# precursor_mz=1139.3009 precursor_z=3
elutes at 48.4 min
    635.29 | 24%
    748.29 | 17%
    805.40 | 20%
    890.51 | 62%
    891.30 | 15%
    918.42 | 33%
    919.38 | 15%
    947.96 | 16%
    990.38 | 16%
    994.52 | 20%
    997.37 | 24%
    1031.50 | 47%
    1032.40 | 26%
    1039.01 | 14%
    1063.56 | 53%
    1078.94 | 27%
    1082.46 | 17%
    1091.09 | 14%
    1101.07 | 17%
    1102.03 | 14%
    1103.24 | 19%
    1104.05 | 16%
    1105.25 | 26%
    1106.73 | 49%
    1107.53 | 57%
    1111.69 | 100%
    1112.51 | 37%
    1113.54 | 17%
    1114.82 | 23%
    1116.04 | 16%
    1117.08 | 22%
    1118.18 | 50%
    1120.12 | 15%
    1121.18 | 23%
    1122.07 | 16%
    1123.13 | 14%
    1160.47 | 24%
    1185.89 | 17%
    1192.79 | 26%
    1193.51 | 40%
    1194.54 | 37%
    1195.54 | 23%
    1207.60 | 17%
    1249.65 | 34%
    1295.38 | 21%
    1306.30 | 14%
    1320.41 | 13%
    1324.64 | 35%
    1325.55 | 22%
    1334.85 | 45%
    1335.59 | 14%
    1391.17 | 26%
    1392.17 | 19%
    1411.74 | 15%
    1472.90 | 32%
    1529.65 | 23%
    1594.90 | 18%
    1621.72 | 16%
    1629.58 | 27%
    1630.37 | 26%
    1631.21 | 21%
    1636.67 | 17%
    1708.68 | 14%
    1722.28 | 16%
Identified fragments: 997.37 [y7]; 1160.47 [y8]; 890.51 [y11^2]; 947.96 [y12^2]; 1063.56 [y14^2]; 1111.69 [y15^2]; 1193.51 [y16^2]; 1249.65 [y17^2]; 1306.30 [y18^2]; 1334.85 [y19^2]; 1391.17 [y20^2]; 1472.90 [y21^2]; 635.29 [b3]; 748.29 [b4]; 805.40 [b5]; 918.42 [b6]; 1031.50 [b7]; 1636.67 [b12]; 1078.94 [b14^2]; 1320.41 [b18^2]; 919.38 [b6+i]; 1032.40 [b7+i]
Putative peptide: (tmt)-ELYLGLLYPTEDYK(tmt)VYGYVTNSK(tmt) - confident, 99%
Precursor mass error: +6.9 ppm
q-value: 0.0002
From protein: Trafficking protein particle complex subunit 2-like protein (TRAPPC2L, Q9UL33)
Species: Homo sapiens
Neutral mass: 3414.881 Da

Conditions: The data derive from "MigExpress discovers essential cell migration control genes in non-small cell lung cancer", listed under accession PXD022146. Taxonomy: Homo sapiens. Sample details: material: cultured cells (cell lysate); medium: RPMI with 10% FBS. The protease here was trypsin. Acquired on Orbitrap Fusion Lumos with CID. Fragment masses are of low resolution, good to about 0.5 m/z.